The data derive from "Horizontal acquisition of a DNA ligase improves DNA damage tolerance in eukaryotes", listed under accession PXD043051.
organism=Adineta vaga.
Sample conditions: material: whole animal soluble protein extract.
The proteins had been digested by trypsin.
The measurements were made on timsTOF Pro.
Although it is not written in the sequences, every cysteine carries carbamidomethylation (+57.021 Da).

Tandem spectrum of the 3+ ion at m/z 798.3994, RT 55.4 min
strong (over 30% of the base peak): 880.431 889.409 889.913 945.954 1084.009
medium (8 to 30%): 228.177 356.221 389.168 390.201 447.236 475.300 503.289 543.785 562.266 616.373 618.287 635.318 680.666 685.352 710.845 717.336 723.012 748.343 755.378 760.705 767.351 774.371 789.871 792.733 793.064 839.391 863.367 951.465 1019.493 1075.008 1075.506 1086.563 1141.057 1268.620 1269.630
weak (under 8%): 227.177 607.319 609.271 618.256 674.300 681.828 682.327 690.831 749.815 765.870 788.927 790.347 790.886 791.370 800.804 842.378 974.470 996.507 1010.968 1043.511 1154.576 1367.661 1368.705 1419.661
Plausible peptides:
* LLEFLTEQGKNEKDWDHYK: 99%
Precursor error: +2.7 ppm
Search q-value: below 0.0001
Order not fixed by the main ion series: T6-E7, K10-K13, H17-K19
Fragment annotation: 227.177 -> b2+, 356.221 -> b3+, 390.201 -> LEF internal, 447.236 -> y3+, 503.289 -> b4+, 562.266 -> y4+, 609.271 -> y9-NH3++, 616.373 -> b5+, 681.828 -> y10++, 682.327 -> y10++ M+1, 723.012 -> y17+++, 748.343 -> y5+, 760.705 -> y18+++, 774.371 -> y12++, 792.733 -> precursor-NH3+++, 793.064 -> precursor-NH3+++ M+1, 863.367 -> y6+, 889.409 -> y14++, 889.913 -> y14++ M+1, 945.954 -> y15++, 1010.968 -> y16-NH3++, 1019.493 -> y16++, 1075.008 -> y17-H2O++, 1075.506 -> y17-NH3++, 1084.009 -> y17++, 1419.661 -> y11+